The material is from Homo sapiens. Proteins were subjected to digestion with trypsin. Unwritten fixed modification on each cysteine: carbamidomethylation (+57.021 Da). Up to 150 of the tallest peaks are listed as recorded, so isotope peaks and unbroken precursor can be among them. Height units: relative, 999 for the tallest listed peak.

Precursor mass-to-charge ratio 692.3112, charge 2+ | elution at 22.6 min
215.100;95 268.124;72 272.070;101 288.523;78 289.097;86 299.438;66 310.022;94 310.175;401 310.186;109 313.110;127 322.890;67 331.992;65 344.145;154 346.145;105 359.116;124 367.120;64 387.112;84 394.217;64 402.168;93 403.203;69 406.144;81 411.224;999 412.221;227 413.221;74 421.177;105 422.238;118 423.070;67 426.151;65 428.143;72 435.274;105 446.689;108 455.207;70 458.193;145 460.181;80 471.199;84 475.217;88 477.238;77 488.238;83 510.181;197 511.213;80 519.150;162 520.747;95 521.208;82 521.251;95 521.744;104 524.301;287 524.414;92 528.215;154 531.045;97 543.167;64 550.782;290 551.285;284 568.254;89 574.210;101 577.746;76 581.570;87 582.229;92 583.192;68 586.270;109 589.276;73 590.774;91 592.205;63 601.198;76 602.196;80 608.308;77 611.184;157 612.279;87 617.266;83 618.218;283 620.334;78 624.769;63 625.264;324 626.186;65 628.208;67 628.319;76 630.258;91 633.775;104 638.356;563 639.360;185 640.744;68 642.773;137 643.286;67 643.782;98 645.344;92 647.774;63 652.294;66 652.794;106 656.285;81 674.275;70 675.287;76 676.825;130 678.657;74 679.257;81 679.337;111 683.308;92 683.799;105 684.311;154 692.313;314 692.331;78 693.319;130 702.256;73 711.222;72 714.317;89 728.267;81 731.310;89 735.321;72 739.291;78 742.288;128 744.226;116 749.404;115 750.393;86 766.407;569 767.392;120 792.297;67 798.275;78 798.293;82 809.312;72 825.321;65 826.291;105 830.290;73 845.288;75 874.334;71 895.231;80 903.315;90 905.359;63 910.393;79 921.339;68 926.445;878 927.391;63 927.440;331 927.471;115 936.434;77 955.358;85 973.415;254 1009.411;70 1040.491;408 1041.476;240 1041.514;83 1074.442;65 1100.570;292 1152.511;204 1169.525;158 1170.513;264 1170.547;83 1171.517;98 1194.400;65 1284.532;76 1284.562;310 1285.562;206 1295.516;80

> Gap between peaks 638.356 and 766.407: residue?
Subtraction gives 128.051, which matches the residue mass of glutamine (Q) (128.059).

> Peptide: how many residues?
11 amino acid residues.

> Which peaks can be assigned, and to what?
310.18 (y2), 411.22 (y3), 524.30 (y4), 638.36 (y5), 766.41 (y6), 926.45 (y7), 1040.49 (y8), 520.75 (y8++), 1169.53 (y9), 1284.56 (y10), 642.77 (y10++), 215.10 (b2), 344.15 (b3), 458.19 (b4), 618.22 (b5), 973.42 (b8), 1074.44 (b9), 620.33 (y5-H2O), 455.21 (y7-NH3++), 1152.51 (y9-NH3), 633.78 (y10-H2O++), 601.20 (b5-NH3), 728.27 (b6-H2O), 683.31 (prec-H2O++), 683.80 (prec-NH3++), 692.31 (prec++), 289.10 (internal-CQ), 519.15 (internal-DENC), 521.25 (y8++ 13C), 639.36 (y5 13C), 927.44 (y7 13C), 1285.56 (y10 13C)

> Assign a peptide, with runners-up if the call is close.
VDENCQNITYK
Match probability: 0.99

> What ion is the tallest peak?
m/z 411.224 is identified as y3, representing the last 3 residues (TYK), charge 1+.

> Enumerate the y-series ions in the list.
y2, y3, y4, y5, y6, y7, y8, y9 and y10.

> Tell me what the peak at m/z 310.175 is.
The peak at m/z 310.175 is y2: the last 2 residues (YK), charge 1+.